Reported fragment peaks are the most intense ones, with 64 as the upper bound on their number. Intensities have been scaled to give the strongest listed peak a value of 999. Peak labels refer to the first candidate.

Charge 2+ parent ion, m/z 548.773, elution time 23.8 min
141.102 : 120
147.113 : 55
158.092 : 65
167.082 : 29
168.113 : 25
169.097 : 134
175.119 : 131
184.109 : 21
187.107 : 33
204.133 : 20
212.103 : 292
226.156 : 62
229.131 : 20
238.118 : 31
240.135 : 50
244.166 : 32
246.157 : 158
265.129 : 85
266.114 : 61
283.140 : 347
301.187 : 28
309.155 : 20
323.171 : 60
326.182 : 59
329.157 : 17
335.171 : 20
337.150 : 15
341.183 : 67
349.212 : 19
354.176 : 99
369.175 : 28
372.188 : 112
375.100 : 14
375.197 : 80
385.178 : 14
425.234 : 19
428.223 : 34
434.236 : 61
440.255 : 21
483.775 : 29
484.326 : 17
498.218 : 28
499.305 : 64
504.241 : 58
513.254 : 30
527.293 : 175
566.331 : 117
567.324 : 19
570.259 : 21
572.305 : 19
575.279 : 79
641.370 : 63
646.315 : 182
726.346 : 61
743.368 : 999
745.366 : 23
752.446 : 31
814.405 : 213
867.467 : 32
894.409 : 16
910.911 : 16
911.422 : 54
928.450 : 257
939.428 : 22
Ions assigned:
  743.368 y7
  283.140 b3
  212.103 int PN
  928.450 y9
  814.405 y8
  646.315 y6
  246.157 y2
  169.097 b2
  175.119 y1
  141.102 a2
  372.188 y7++
  354.176 b4
  265.129 b3-H2O
  375.197 y3
  575.279 y5
  158.092 y1-NH3
  726.346 y7-NH3
  266.114 b3-NH3
  326.182 a4
  504.241 y4
  911.422 y9-NH3
  240.135 int APA
  513.254 y10++
  498.218 int PAAEE
  369.175 int PAAE
  184.109 int PN-CO
  229.131 y2-NH3
  337.150 b4-NH3
Proposed peptide: APNAPAAEEAR
Certainty: very high
Not ruled out: none in contention
Modifications: none; Elemental formula: C45H73N15O17; Theoretical neutral mass: 1095.5309 Da; Bonds covered: 10 of 10; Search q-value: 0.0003; Protein's organism: Equus caballus; Residues whose order the peaks leave open: none

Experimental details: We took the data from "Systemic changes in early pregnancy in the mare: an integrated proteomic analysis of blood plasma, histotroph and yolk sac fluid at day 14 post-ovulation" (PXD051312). The analysed material came from Equus caballus. Protein digestion was performed with trypsin. Peptides were fragmented with HCD.